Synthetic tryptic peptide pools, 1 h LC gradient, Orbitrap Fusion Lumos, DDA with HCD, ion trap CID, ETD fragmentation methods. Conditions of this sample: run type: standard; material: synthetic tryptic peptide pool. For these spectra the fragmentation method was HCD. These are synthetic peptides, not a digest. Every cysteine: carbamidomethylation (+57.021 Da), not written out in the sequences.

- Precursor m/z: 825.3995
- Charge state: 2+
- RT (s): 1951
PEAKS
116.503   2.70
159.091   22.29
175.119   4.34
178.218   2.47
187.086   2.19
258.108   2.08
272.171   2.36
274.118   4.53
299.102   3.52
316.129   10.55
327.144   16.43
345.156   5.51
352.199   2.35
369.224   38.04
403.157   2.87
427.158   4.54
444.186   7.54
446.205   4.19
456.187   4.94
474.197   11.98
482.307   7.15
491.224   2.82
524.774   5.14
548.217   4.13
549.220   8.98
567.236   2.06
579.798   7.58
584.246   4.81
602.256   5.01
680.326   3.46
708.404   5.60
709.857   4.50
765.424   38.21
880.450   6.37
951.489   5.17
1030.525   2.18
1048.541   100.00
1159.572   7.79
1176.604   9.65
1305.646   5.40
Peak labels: 175.119 y1 | 272.171 y2 | 369.224 y3 | 482.307 y4 | 708.404 y6 | 765.424 y7 | 880.450 y8 | 951.489 y9 | 1048.541 y10 | 524.774 y10 2+ | 1176.604 y11 | 1305.646 y12 | 345.156 b3 | 474.197 b4 | 602.256 b5 | 352.199 y3-NH3 | 1030.525 y10-H2O | 1159.572 y11-NH3 | 579.798 y11-H2O 2+ | 327.144 b3-H2O | 456.187 b4-H2O | 584.246 b5-H2O | 446.205 a4 | 258.108 int(EQ) | 274.118 int(SW) | 316.129 int(WE) | 403.157 int(SWE) | 444.186 int(WEQ) | 567.236 int(PADGPE) | 159.091 imm W
Plausible peptides: {"ASWEQPADGPELPPR": "high, 99%"}
Modified residues: none | Calculated mass: 1648.7845 Da | Error: -0.1 ppm | Observed mass: 1648.784 Da | Residues whose order the peaks leave open: A1-W3, P10-E11